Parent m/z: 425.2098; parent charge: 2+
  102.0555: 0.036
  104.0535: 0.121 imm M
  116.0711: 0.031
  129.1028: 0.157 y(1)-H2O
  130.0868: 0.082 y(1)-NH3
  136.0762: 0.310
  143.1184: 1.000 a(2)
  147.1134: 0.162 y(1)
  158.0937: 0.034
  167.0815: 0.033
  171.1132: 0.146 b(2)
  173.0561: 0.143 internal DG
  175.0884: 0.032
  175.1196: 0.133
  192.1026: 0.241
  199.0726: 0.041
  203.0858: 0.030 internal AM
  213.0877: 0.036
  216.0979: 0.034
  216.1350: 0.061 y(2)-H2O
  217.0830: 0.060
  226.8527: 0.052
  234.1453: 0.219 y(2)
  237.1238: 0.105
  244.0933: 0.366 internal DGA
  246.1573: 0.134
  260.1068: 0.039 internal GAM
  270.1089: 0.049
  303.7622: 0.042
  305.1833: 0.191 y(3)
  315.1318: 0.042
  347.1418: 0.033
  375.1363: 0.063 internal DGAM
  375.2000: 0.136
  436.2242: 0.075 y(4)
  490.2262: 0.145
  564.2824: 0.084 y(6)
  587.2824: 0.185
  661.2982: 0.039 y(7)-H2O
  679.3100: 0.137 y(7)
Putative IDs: {"AVDGAMASK": "99%"}
Elemental formula: C34H60N10O13S; Theoretical neutral mass: 848.4062 Da; Error: -1.4 ppm; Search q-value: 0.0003; Protein's organism: Drosophila melanogaster; Observed mass: 848.405 Da; Stretches of unproven order: A1-V2, G4-A5

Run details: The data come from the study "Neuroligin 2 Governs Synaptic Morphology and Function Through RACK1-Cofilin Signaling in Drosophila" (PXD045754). This sample is of Drosophila melanogaster origin. Recorded for this sample: extract: affinity pull-down. Digestion enzyme: trypsin. MS/MS on Q Exactive, fragmentation by HCD.